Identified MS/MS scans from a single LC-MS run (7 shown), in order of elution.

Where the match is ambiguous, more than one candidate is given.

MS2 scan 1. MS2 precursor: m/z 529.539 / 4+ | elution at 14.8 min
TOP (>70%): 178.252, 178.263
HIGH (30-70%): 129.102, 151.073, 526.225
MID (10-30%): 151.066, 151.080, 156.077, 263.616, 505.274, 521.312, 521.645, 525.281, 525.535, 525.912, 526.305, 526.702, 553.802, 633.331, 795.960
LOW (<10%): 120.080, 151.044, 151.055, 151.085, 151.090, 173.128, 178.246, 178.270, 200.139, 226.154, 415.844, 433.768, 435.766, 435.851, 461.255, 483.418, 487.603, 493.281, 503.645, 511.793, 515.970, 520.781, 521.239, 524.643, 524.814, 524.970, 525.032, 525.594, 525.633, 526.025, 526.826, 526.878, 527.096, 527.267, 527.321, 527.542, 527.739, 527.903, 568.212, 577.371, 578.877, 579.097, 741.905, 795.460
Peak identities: 156.077: y1, 526.225: y5, 263.616: y5++, 461.255: y12+++, 741.905: y13++, 633.331: b6, 505.274: b9++, 553.802: b10++, 795.460: b14++, 525.032: parent-H2O++++, 525.281: parent-NH3++++, 120.080: Imm-F, 525.535: parent-NH3++++ isotope, 795.960: b14++ isotope
Top candidate: SSRSSKTFKPKKNIPEGSH, 90%
Bonds covered: 6 of 18

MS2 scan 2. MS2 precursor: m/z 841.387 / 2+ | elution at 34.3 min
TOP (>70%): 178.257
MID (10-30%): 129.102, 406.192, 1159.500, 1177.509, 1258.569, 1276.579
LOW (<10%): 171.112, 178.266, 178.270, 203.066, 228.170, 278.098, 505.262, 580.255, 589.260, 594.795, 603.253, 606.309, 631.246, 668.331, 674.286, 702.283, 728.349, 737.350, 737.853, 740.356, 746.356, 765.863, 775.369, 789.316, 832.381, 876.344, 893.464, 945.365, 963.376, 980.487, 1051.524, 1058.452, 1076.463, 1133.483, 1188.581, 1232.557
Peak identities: 278.098: y3, 406.192: y4, 505.262: y5, 606.309: y6, 893.464: y9, 980.487: y10, 1051.524: y11, 1188.581: y12, 594.795: y12++, 668.331: y13++, 740.356: y15++, 203.066: b2, 631.246: b6, 702.283: b7, 789.316: b8, 876.344: b9, 963.376: b10, 1076.463: b11, 1177.509: b12, 589.260: b12++, 1276.579: b13, 746.356: b15++, 945.365: b10-H2O, 1058.452: b11-H2O, 1159.500: b12-H2O, 580.255: b12-H2O++, 1258.569: b13-H2O, 737.350: b15-H2O++, 765.863: b16-H2O++, 603.253: a6, 674.286: a7, 832.381: parent-H2O++, 228.170: int. VK, 737.853: b15-H2O++ isotope
Top candidate: SDGSFHASSSLTVKSGD, 99%
Bonds covered: 13 of 16

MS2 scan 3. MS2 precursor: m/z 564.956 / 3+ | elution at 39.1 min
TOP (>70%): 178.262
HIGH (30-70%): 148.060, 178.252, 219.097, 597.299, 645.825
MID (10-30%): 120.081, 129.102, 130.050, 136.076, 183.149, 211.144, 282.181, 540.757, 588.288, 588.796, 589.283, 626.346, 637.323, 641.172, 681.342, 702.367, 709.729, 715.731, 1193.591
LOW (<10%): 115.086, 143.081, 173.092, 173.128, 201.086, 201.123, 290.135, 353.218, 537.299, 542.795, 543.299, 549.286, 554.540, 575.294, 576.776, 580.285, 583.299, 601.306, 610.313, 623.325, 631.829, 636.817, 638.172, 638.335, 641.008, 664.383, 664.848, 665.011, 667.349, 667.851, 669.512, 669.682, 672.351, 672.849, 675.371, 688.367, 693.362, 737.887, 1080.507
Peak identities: 148.060: y1, 219.097: y2, 290.135: y3, 201.086: b2, 1080.507: b10, 540.757: b10++, 1193.591: b11, 597.299: b11++, 645.825: b12++, 702.367: b13++, 737.887: b14++, 130.050: y1-H2O, 588.288: b11-H2O++, 636.817: b12-H2O++, 693.362: b13-H2O++, 173.092: a2, 282.181: int. ALP, 353.218: int. AALP, 637.323: b12-H2O++ isotope
Top candidate: EAQHKDQTAALPLAAE, 90%
Bonds covered: 7 of 15

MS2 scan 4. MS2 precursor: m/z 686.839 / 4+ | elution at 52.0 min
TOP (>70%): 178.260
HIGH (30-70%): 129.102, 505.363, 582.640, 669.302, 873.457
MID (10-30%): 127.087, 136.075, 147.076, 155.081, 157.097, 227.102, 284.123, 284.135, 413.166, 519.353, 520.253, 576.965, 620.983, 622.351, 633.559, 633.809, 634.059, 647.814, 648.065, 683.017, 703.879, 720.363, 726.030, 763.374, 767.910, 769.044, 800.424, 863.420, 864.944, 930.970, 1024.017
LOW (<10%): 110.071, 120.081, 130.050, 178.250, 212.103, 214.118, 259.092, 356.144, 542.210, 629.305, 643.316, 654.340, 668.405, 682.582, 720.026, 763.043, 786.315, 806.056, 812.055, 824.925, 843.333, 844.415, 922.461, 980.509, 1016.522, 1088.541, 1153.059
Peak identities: 147.076: y1, 284.135: y2, 622.351: y10++, 703.879: y11++, 767.910: y12++, 824.925: y13++, 873.457: y14++, 582.640: y14+++, 930.970: y15++, 620.983: y15+++, 980.509: y16++, 1024.017: y17++, 683.017: y17+++, 1088.541: y18++, 726.030: y18+++, 1153.059: y19++, 769.044: y19+++, 812.055: y20+++, 844.415: y21+++, 633.559: y21++++, 863.420: y22+++, 647.814: y22++++, 157.097: b2, 214.118: b3, 130.050: y1-NH3, 864.944: y14-NH3++, 922.461: y15-NH3++, 129.102: a2, 682.582: parent-NH3++++, 127.087: int. GP-CO, 155.081: int. GP, 212.103: int. PN, 227.102: int. PE, 259.092: int. EE, 284.123: int. GPE, 356.144: int. PEE, 413.166: int. GPEE, 110.071: Imm-H, 136.075: Imm-Y, 633.809: y21++++ isotope, 634.059: y21++++ 2nd isotope, 648.065: y22++++ isotope
Top candidate: GVGPEEESVDPNQYYKIRSQAIHQ, 99%
Bonds covered: 15 of 23

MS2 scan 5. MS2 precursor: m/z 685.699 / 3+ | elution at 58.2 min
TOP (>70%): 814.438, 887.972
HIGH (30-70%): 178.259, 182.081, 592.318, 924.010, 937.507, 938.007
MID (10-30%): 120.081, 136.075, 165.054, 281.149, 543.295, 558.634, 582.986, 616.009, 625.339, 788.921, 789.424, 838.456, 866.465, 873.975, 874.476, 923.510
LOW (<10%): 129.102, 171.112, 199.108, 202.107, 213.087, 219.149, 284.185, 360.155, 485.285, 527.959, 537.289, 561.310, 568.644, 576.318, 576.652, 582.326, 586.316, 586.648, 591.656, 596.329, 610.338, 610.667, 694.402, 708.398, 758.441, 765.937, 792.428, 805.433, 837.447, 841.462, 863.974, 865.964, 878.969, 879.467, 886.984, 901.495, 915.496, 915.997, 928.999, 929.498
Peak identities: 182.081: y1, 281.149: y2, 928.999: y16++, 199.108: b2, 708.398: b13++, 814.438: b15++, 887.972: b16++, 937.507: b17++, 805.433: b15-H2O++, 878.969: b16-H2O++, 171.112: a2, 360.155: int. FPD, 120.081: Imm-F, 136.075: Imm-Y, 879.467: b16-H2O++ isotope, 929.498: y16++ isotope, 938.007: b17++ isotope
Top candidate: TPGAGRFVPRKTFPDFVY, 90%
Bonds covered: 5 of 17

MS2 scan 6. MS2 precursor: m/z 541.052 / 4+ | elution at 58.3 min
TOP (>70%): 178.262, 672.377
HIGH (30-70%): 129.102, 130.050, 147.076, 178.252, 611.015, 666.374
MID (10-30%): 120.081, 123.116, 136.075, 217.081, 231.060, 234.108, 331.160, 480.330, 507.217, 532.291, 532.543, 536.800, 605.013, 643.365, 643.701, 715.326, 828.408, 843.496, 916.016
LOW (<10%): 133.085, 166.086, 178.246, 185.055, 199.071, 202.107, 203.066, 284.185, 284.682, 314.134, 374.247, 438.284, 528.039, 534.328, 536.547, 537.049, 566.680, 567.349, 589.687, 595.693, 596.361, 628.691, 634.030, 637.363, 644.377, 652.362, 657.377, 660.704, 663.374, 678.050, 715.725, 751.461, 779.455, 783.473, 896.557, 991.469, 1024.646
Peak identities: 147.076: y1, 234.108: y2, 331.160: y3, 644.377: y17+++, 231.060: b2, 715.326: b6, 828.408: b7, 991.469: b8, 916.016: b16++, 611.015: b16+++, 643.365: b17+++, 672.377: b18+++, 130.050: y1-NH3, 217.081: y2-NH3, 314.134: y3-NH3, 779.455: y14-NH3++, 203.066: a2, 536.547: parent-H2O++++, 536.800: parent-NH3++++, 136.075: Imm-Y, 537.049: parent-NH3++++ isotope, 643.701: b17+++ isotope
Top candidate: DDVKEQIYKLAKKGLTPSQ, 90%
Bonds covered: 7 of 18

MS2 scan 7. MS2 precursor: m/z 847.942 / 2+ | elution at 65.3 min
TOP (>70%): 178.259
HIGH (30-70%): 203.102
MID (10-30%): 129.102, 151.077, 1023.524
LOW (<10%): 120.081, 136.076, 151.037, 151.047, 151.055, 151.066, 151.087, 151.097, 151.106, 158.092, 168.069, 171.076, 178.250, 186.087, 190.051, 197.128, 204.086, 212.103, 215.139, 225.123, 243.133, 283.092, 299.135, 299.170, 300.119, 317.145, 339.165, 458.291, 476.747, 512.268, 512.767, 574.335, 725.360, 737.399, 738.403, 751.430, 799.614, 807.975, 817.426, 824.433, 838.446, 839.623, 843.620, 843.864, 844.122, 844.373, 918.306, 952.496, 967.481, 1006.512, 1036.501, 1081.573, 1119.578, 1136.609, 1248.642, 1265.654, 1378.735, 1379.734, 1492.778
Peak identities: 203.102: y2, 317.145: y3, 186.087: b2, 299.170: b3, 574.335: b5, 737.399: b6, 824.433: b7, 952.496: b8, 476.747: b8++, 1023.524: b9, 512.268: b9++, 1136.609: b10, 1265.654: b11, 1378.735: b12, 1492.778: b13, 299.135: y3-H2O, 300.119: y3-NH3, 1119.578: b10-NH3, 158.092: a2, 120.081: Imm-F, 136.076: Imm-Y, 512.767: b9++ isotope
Top candidate: NAIKFYSQAIELNPS, 99%
Bonds covered: 11 of 14

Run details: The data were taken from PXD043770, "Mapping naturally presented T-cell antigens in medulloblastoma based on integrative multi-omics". The sample was obtained from Homo sapiens. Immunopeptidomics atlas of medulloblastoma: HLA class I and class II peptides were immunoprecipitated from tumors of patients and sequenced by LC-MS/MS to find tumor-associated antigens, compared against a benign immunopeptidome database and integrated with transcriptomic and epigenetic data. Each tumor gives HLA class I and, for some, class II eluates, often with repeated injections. Sample details: material: brain tumor tissue; clinical group: medulloblastoma; extract: HLA class II immunoprecipitation (Tü39 and L243). Sample preparation did not include digestion with a protease. Instrument = Orbitrap Fusion Lumos; fragmentation = HCD.